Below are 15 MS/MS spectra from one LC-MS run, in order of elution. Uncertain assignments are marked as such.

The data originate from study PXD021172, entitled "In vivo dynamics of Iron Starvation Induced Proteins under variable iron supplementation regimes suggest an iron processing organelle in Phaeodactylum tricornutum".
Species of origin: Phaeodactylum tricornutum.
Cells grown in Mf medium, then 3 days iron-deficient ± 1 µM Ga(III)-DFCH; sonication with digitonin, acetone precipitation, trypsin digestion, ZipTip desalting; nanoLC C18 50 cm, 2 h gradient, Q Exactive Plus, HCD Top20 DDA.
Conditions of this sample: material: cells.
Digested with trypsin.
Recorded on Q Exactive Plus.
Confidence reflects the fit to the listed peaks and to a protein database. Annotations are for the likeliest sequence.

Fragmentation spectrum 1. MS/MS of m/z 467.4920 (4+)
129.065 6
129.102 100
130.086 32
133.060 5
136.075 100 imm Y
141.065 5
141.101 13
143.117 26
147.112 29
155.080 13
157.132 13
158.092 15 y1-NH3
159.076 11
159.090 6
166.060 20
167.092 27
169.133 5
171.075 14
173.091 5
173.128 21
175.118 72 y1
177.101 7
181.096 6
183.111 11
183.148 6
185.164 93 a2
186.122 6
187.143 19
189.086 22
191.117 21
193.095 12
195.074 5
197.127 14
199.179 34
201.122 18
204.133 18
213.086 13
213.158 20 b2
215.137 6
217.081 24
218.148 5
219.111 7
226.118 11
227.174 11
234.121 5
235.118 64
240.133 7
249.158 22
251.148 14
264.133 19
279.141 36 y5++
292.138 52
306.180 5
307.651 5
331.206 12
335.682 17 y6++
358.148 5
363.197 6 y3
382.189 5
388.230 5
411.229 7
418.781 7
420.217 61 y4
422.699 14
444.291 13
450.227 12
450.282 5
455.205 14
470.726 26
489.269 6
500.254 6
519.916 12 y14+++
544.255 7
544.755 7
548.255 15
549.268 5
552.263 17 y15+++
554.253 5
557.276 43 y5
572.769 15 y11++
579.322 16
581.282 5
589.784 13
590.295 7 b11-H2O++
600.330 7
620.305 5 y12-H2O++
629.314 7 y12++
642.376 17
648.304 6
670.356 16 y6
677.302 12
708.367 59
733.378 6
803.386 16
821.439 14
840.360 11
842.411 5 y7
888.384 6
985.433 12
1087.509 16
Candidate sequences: {"LVPHYISGSAD[+57.0215]LHGSTR": "40%", "[+57.0215]-LVPHYISGSADLHGSTR": "25%", "LVPH[+57.0215]YISGSADLHGSTR": "10%"}
The peaks do not settle the modification site.

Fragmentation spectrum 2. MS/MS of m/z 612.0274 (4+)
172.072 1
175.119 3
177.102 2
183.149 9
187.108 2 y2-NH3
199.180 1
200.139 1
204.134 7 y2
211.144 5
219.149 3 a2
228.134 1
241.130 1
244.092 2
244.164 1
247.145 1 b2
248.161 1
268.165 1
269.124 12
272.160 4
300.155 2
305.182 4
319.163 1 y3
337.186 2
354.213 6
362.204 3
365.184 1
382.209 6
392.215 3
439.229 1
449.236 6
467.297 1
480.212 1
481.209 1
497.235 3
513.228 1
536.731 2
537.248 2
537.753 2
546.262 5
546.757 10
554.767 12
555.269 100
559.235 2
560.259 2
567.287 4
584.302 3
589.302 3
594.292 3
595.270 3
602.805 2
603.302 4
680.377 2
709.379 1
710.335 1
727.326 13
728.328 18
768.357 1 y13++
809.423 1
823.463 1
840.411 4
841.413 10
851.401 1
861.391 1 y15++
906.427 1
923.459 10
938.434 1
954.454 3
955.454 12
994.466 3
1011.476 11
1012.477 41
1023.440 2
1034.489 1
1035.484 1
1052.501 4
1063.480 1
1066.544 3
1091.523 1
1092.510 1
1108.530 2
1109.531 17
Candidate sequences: {"VFGMTSTEGYDH[+57.0215]TESKAEVDGK": "10%", "VFGMTSTEGYDHTESKAE[+57.0215]VDGK": "5%", "VFGMTSTEGYDHTE[+57.0215]SKAEVDGK": "5%", "VFGMTSTE[+57.0215]GYDHTESKAEVDGK": "5%"}
The peaks do not settle the modification site.

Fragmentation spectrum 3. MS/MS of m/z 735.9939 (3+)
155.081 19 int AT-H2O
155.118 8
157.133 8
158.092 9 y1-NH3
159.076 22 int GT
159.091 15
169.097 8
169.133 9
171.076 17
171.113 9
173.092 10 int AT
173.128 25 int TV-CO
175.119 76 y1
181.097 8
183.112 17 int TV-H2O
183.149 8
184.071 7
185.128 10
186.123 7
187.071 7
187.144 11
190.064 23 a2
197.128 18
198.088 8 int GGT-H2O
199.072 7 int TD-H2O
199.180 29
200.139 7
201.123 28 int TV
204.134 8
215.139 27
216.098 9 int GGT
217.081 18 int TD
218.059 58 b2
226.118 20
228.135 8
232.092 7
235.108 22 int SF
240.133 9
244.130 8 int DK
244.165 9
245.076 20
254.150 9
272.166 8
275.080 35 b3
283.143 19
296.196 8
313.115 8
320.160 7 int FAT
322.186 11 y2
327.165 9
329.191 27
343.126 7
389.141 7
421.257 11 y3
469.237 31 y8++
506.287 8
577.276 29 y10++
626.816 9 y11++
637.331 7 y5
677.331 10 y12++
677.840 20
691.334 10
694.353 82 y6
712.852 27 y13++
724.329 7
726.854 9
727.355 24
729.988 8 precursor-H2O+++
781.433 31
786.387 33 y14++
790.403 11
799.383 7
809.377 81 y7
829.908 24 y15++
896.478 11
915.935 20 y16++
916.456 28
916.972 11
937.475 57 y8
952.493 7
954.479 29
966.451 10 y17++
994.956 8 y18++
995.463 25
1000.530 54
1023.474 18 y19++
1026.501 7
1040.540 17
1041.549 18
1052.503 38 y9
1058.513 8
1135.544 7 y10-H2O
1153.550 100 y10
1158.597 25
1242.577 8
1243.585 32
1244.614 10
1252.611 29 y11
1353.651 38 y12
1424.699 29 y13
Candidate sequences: {"C[+57.0215]GGTD[+57.0215]SFATVTDKDGSEVFR": "85%"}
PTMs: carbamidomethylation on C1 and carbamidomethylation on D5
Chemical formula: C91H140N26O36S
Monoisotopic mass: 2204.9644 Da
Order not fixed by the main ion series: S16-E17

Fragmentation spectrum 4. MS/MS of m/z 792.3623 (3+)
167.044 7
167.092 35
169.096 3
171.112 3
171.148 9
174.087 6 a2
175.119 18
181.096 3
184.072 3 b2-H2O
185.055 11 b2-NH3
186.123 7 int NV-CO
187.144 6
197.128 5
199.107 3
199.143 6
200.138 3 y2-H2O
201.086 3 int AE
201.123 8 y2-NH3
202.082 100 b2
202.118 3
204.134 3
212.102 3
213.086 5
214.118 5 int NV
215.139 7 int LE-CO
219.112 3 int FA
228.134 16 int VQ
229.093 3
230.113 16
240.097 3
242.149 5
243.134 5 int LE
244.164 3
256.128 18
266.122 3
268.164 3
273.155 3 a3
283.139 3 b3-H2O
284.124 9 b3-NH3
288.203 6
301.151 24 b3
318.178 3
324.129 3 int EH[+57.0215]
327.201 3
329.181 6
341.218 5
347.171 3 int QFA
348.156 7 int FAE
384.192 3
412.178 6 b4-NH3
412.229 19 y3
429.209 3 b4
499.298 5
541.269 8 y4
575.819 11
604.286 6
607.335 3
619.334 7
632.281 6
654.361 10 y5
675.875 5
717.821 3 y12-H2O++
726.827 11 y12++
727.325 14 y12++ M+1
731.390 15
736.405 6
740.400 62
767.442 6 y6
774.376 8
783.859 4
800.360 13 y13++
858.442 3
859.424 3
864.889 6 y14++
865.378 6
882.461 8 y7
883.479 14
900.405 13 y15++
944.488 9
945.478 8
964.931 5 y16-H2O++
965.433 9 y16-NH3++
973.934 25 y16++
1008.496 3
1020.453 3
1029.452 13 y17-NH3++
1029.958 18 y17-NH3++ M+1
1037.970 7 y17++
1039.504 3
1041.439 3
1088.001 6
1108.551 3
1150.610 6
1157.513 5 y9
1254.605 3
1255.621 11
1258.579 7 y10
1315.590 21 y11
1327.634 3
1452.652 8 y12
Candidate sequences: {"SNVQFAEFHGTC[+57.0215]DDILEH[+57.0215]AK": "70%"}

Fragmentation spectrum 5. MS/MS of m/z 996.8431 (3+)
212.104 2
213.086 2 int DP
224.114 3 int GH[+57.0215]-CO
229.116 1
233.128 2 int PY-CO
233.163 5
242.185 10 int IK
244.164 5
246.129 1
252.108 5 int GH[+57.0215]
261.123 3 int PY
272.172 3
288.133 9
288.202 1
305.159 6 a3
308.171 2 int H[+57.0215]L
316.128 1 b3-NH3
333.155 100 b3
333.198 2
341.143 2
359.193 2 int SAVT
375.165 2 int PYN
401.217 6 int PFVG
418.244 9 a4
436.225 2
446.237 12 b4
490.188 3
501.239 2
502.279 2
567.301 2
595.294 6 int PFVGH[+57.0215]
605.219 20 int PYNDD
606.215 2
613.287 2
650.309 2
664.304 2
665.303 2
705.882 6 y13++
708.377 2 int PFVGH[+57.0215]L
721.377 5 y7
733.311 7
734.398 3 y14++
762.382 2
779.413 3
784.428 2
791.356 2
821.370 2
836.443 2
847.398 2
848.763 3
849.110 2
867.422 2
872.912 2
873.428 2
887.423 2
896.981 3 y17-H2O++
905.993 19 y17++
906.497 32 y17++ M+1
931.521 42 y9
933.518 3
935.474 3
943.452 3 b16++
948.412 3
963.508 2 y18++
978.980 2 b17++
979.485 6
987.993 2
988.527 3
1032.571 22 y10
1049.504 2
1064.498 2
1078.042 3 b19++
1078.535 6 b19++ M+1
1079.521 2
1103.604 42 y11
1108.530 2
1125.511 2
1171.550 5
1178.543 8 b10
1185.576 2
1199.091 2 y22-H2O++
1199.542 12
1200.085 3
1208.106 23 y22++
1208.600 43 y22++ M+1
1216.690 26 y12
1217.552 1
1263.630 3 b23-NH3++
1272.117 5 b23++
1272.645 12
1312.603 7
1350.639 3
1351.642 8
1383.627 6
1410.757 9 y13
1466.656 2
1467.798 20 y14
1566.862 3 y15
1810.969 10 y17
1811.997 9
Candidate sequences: {"ANFIKPYNDDPFVGH[+57.0215]LATPITSSAVTR": "90%"}
PTMs: carbamidomethylation on H15
Chemical formula: C135H206N36O41
Monoisotopic mass: 2987.5141 Da
Order not fixed by the main ion series: A1-F3, P6-D9, P11-F12, T21-S23, A24-R27

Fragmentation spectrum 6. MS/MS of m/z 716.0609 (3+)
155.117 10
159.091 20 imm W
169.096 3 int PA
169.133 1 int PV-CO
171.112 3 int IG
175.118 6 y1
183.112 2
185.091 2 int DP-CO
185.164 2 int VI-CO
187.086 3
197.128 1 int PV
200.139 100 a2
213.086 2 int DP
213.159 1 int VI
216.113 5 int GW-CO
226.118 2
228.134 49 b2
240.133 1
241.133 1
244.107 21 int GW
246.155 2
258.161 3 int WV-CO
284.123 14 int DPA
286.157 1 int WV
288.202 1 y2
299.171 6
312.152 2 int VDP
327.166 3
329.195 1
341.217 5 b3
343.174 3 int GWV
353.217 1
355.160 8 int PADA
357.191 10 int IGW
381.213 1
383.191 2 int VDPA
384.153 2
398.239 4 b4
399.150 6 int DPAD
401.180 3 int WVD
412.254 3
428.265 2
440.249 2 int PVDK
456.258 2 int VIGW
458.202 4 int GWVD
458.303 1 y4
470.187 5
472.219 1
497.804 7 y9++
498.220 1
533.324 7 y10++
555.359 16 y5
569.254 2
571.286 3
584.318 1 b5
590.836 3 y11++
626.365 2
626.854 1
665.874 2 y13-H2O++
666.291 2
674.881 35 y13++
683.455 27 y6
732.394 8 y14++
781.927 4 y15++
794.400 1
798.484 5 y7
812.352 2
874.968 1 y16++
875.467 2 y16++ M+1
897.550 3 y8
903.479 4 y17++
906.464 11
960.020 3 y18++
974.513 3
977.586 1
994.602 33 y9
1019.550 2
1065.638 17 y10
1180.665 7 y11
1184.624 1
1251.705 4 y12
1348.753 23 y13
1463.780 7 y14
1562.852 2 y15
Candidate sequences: {"[+57.0215]-AVIGWVDPADAPVDKPGLLR": "70%"}

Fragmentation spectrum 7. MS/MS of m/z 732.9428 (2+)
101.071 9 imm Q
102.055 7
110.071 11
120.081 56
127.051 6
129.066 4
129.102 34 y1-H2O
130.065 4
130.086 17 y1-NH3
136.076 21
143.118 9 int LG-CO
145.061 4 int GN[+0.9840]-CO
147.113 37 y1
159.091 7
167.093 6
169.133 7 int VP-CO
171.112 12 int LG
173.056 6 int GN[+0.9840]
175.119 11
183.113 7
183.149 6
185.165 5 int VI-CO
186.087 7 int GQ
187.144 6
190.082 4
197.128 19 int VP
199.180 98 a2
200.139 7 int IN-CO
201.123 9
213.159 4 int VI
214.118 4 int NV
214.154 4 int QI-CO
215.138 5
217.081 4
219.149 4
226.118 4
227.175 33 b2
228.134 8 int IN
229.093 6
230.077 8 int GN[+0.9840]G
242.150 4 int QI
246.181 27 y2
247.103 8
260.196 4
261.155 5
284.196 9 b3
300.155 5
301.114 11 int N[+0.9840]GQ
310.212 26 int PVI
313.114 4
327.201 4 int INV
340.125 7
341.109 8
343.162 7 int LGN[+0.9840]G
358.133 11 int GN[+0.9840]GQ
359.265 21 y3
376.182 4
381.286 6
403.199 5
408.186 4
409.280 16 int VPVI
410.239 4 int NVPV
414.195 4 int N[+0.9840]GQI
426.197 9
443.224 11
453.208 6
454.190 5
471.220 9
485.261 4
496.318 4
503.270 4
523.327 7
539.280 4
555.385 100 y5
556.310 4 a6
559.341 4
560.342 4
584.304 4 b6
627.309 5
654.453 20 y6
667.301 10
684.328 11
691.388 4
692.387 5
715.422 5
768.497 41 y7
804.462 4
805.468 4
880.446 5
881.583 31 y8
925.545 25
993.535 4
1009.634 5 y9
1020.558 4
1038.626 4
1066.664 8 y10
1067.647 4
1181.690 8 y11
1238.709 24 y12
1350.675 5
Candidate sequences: {"LLGN[+0.9840]GQINVPVIVK": "98%"}
PTMs: deamidation on N4
Chemical formula: C67H117N17O19
Monoisotopic mass: 1463.8712 Da
Order not fixed by the main ion series: P10-V11

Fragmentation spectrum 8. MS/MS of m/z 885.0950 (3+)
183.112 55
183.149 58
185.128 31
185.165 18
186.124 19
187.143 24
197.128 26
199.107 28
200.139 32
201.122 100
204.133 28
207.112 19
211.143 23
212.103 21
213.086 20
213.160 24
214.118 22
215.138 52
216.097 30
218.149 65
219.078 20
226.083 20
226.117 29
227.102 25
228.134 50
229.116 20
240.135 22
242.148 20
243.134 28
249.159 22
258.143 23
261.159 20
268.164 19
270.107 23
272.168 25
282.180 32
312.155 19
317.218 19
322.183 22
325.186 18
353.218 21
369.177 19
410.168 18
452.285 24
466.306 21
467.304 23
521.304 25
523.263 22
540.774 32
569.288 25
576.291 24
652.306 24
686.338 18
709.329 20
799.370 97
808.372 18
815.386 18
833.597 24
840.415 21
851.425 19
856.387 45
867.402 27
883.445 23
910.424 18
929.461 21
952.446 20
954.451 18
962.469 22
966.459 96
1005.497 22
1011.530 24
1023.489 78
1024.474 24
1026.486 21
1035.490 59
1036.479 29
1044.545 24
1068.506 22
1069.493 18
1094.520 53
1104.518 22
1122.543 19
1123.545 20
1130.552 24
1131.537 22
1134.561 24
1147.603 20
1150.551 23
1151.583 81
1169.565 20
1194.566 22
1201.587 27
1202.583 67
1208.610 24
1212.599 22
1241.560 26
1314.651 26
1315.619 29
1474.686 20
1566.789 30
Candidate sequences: no reliable match

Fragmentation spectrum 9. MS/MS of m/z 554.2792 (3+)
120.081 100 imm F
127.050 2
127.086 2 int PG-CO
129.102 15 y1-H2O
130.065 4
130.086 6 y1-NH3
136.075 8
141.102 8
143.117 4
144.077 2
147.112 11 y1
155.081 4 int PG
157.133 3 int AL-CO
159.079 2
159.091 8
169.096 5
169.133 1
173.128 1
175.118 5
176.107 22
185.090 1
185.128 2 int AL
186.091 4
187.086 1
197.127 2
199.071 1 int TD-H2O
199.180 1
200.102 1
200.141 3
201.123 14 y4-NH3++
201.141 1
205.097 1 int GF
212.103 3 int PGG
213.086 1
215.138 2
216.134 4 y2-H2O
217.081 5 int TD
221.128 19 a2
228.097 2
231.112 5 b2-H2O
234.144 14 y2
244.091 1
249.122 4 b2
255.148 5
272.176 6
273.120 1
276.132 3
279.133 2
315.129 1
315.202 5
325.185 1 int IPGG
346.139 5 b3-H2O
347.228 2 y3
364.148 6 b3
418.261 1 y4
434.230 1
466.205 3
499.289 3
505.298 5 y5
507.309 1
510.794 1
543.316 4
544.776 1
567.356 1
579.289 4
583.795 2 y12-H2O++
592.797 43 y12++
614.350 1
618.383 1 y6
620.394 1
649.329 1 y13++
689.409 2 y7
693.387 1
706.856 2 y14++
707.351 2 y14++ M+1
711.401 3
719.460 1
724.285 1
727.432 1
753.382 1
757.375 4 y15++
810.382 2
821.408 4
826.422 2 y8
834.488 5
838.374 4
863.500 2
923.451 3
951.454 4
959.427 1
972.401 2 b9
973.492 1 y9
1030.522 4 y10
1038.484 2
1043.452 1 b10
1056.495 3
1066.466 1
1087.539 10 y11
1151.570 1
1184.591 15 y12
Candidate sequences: {"FTDIPGGFDALSAISK plus a sodium ion in place of a proton (+21.982 Da), site not determined": "90%"}

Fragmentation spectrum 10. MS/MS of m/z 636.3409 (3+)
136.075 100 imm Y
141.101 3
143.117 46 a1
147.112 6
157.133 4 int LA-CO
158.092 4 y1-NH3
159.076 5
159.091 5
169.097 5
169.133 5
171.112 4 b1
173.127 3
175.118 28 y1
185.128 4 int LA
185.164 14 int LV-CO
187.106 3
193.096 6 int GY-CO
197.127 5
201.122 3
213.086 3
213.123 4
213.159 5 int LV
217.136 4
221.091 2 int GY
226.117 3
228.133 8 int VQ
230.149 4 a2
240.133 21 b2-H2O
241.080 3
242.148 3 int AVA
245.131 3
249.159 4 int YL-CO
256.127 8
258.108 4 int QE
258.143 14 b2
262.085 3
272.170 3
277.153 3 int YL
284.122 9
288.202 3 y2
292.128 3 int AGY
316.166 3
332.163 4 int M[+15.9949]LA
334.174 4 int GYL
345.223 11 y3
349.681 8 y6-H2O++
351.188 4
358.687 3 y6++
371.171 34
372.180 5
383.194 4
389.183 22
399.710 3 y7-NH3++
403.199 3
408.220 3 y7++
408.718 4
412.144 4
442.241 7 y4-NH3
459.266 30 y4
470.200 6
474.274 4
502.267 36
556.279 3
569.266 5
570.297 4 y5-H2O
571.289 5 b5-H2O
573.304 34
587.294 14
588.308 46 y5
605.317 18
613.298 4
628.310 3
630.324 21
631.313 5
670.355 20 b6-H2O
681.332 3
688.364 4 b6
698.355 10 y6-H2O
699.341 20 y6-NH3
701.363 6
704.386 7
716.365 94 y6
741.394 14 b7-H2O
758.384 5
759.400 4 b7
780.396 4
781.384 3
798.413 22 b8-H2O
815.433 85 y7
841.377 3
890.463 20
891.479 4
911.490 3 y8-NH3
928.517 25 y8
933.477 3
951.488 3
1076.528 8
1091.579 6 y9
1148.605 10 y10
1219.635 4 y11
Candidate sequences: {"[+57.0215]-ISM[+15.9949]LAVAGYLVQENGIR": "55%"}

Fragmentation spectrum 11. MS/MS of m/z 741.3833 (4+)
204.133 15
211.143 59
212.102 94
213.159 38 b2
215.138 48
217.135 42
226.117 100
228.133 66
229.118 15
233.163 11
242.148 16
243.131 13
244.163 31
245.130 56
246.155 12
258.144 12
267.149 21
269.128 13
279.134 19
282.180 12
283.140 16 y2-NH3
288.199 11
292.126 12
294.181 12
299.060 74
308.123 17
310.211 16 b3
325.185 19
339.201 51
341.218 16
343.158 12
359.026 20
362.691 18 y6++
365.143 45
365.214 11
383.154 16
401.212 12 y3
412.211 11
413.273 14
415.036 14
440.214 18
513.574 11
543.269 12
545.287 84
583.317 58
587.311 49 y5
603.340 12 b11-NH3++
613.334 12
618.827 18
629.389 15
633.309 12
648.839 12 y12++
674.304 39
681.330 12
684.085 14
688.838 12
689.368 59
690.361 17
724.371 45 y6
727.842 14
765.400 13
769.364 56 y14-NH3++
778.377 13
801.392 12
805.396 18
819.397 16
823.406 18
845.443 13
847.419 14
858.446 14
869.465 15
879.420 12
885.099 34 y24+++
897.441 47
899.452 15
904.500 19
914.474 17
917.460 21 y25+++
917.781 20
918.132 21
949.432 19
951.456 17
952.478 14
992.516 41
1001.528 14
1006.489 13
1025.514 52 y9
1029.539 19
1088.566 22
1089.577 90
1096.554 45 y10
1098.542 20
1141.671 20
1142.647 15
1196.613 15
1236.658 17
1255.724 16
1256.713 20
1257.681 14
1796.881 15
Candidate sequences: {"VIPNLDVFRPADAEETVAAMVHSVTH[+15.9949]K": "40%"}

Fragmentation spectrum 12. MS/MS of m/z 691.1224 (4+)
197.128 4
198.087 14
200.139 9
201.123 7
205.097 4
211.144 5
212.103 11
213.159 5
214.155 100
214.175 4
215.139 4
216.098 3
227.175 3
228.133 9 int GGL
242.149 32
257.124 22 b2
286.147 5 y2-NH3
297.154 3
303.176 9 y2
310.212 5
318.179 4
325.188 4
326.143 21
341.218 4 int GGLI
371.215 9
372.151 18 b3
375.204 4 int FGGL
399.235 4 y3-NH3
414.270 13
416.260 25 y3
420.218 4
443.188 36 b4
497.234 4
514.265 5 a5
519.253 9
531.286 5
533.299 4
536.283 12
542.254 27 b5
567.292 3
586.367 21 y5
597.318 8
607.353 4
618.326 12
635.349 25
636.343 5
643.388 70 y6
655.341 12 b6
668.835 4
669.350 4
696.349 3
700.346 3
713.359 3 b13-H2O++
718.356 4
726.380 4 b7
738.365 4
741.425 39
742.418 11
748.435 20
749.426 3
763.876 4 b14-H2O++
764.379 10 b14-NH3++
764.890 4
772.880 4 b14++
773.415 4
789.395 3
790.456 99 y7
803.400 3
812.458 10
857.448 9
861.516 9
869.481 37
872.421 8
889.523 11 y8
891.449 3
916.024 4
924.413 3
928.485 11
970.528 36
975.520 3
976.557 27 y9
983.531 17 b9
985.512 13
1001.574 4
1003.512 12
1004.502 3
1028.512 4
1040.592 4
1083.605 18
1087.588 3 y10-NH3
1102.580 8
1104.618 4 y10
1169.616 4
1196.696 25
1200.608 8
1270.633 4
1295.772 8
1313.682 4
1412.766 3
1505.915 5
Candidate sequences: {"[+57.0215]-AQDAVLATRPFSETLQSVFGGLIQR": "75%"}

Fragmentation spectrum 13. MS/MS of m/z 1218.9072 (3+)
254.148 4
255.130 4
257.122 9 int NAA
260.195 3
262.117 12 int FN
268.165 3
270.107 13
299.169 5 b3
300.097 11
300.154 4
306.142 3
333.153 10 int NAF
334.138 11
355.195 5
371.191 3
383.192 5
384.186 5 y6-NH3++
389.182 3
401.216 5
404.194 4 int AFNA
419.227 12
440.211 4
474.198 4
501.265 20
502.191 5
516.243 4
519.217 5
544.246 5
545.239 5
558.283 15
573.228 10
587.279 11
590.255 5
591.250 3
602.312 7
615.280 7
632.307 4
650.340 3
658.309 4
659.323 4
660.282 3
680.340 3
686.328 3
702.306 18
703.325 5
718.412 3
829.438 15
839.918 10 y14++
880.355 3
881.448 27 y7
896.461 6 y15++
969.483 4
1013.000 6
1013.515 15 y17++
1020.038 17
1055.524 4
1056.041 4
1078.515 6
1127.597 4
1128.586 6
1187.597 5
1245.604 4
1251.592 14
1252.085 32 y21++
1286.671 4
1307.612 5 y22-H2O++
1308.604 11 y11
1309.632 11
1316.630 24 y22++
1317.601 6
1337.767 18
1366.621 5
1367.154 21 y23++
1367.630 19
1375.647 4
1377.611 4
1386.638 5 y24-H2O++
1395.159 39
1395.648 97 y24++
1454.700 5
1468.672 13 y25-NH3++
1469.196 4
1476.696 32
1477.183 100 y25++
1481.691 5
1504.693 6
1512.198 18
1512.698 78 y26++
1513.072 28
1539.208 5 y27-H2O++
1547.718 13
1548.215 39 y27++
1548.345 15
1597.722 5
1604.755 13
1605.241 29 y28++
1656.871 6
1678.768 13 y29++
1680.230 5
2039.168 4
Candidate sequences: {"INAFNAAYGTESC[+57.0215]VMSFIVN[+0.9840]RPSNEPGFYLER": "75%", "INAFNAAYGTESC[+57.0215]VMSFIVNRPSN[+0.9840]EPGFYLER": "10%"}
The peaks do not settle the modification site.

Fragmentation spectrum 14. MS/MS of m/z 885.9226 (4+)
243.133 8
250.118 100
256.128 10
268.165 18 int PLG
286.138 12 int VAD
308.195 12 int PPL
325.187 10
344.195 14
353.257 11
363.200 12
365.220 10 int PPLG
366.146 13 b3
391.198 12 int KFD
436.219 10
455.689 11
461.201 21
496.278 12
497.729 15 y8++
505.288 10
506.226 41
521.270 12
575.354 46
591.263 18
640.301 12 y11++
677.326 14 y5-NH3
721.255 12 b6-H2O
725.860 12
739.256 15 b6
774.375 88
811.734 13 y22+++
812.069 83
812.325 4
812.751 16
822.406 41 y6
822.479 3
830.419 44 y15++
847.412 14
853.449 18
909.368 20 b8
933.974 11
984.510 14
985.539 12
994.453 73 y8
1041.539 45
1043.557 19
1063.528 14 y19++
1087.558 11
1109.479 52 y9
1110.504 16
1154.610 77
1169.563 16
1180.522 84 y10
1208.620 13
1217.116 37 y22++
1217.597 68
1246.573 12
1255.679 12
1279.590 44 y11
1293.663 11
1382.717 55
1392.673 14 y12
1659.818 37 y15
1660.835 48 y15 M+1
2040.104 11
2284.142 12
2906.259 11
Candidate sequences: {"M[+15.9949]AFEDELGAQPPLGFFDPLGLVADGDQEKFDR": "90%"}
PTMs: oxidation on M1
Chemical formula: C159H234N38O52S
Monoisotopic mass: 3539.6555 Da
Cleavage: one end was not made by the enzyme
Order not fixed by the main ion series: M1-F3, E4-E6, L7-G8, A9-Q10, P11-L13, G14-D17, P18-G20, G25-D26, Q27-R32

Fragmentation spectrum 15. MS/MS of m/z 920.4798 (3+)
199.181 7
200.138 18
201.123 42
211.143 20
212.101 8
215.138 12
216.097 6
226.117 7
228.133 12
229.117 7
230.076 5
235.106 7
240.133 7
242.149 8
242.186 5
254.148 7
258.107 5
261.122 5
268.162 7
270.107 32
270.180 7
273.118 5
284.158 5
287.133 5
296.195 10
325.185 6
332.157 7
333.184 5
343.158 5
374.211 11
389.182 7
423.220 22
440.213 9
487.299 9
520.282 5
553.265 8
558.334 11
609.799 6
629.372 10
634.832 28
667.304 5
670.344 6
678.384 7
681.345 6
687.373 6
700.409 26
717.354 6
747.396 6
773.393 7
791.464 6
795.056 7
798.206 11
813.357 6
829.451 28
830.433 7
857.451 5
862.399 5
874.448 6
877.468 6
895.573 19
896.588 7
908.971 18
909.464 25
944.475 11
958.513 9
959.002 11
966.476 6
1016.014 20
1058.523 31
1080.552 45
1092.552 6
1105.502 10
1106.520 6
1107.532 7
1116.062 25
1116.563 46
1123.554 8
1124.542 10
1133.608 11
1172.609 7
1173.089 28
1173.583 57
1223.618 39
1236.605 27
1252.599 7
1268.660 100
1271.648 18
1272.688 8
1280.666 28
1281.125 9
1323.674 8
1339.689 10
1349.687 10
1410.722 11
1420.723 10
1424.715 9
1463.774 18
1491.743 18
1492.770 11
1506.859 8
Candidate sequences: none found